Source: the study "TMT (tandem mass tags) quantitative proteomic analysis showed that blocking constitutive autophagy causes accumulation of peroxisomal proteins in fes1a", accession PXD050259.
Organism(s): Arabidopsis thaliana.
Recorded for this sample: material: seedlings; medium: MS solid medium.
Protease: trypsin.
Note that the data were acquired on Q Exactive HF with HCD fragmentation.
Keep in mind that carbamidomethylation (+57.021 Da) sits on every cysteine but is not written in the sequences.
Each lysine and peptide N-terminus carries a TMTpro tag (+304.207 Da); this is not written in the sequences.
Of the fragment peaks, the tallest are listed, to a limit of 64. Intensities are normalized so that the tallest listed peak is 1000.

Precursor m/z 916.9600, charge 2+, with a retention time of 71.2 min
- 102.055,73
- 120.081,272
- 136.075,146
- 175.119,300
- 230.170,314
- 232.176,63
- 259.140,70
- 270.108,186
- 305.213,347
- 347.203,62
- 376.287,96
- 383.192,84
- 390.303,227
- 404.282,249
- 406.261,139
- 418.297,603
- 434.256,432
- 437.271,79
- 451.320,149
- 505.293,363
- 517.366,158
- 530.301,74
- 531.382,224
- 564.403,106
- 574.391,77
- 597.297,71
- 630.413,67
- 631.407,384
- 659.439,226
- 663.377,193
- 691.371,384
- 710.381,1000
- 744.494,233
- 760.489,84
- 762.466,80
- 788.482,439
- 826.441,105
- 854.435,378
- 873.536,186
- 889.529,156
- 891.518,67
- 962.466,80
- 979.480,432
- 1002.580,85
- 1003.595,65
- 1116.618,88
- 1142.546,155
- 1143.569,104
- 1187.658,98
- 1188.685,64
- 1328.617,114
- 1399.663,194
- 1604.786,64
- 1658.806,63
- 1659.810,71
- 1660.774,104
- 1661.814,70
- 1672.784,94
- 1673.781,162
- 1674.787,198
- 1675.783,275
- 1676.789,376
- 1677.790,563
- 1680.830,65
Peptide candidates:
* EAWYPGDLSYATR [firm, 99%]
PTMs: only the fixed ones | Error: -0.6 ppm | Intensity explained: 43% | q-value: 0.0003 | Observed mass: 1831.905 Da
Fragment assignments: Imm-E at 102.055; Imm-Y at 136.075; y1 at 175.119; y2-NH3 at 259.140; PGD internal at 270.108; cleaved tag at 305.213; y3 at 347.203; PGDL internal at 383.192; a1 at 406.261; b1 at 434.256; b2 at 505.293; y5 at 597.297; a3 at 663.377; b3 at 691.371; y6 at 710.381; a4 at 826.441; b4 at 854.435; y9 at 979.480; y10 at 1142.546; y11 at 1328.617; y12 at 1399.663; b12 at 1658.806; b12 M+1 at 1659.810
Another precursor seems to contribute: VLNLEEGGAFTNSSAEDM(+15.99)LK, charge 3, m/z 917.15; its peaks: y1 at 451.320; b2 at 517.366; y2 at 564.403; b3 at 631.407; b4 at 744.494; b5 at 873.536; b6 at 1002.580; b8 at 1116.618; b9 at 1187.658